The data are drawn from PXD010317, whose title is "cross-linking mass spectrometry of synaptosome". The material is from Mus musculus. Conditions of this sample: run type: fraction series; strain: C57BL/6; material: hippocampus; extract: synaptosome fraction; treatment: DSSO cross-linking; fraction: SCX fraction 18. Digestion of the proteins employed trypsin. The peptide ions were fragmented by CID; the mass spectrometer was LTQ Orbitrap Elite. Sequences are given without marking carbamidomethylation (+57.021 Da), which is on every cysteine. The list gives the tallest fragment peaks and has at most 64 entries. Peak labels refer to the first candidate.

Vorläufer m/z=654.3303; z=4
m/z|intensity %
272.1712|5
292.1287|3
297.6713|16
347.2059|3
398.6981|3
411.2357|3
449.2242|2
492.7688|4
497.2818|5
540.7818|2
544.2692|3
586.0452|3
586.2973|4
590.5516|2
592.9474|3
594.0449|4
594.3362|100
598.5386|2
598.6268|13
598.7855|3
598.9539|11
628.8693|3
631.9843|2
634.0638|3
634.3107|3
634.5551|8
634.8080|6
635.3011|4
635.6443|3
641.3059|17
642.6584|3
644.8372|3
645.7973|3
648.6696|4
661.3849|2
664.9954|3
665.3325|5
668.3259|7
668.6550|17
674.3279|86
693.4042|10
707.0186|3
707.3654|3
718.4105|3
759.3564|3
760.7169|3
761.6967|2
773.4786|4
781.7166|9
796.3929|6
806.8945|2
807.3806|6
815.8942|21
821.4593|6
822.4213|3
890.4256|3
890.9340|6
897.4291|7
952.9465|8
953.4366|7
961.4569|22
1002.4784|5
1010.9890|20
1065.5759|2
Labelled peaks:
272.1712,y2
292.1287,int. YQ
297.6713,y5 2+
347.2059,y6 2+
411.2357,y7 2+
492.7688,y8 2+
497.2818,y4
544.2692,b16 3+
594.3362,y5
641.3059,b18 3+
674.3279,b19 3+
693.4042,y6
759.3564,b15 2+
781.7166,b22 3+
806.8945,b16-H2O 2+
807.3806,b16-NH3 2+
815.8942,b16 2+
821.4593,y7
897.4291,b17 2+
952.9465,b18-NH3 2+
961.4569,b18 2+
1002.4784,b19-NH3 2+
1010.9890,b19 2+
Possible peptides: {"QHSLPSSEHLGTDGALYQVPPQPR": 0.90}
Elemental formula: C114H176N34O37 | Backbone bonds with an ion: 7 of 23 | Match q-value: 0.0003 | Protein: NCK-interacting protein with SH3 domain (Nckipsd, Q9ESJ4) | Taxon: Mus musculus | Residues whose order the peaks leave open: Q1-A15, P21-Q22, P23-R24